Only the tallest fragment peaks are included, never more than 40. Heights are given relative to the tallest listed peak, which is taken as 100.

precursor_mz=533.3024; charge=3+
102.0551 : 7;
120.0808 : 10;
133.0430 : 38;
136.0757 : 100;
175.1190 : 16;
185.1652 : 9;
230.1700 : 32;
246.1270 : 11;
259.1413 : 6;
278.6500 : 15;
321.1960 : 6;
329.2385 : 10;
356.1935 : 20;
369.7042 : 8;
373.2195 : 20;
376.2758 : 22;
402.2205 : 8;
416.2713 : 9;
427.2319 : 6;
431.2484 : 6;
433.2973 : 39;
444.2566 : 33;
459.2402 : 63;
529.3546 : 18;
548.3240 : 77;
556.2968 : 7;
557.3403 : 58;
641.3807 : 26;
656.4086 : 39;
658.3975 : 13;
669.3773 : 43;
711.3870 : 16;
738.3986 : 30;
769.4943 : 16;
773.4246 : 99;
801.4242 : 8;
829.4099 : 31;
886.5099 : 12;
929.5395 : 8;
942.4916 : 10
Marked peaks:
175.1190,y1 +R
373.2195,y3 +PT
444.2566,y4 +A
557.3403,y5 +L
656.4086,y6 +V
769.4943,y7 +L
402.2205,b2 +[TMT6plex]-GD
459.2402,b3 +G
556.2968,b4 +P
669.3773,b5 +I
829.4099,b6 +C[Carbamidomethyl]
942.4916,b7 +L
259.1413,y2-NH3
356.1935,y3-NH3
427.2319,y4-NH3
431.2484,a3
641.3807,a5
133.0430,imm. C(cam)
230.1700,whole tag
Sequences that fit:
1) [TMT6plex]-GDGPIC[Carbamidomethyl]LVLAPTR | high
Calculated mass: 1596.8861 Da
Precursor error: -0.4 ppm
Explained intensity: 48%
Cleavages seen: 10 of 12
Precursor neutral mass: 1596.885 Da

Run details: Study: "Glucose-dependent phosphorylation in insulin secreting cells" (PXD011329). Source organism: Rattus norvegicus. Sample conditions: strain: INS-1E; material: cell lysate; medium: Krebs-Ringer bicarbonate HEPES buffer; multiplexed conditions: high glucose 16.7 mM and low glucose 2.5 mM at 5, 30 and 60 min. enzyme=trypsin. Instrument = LTQ Orbitrap Elite.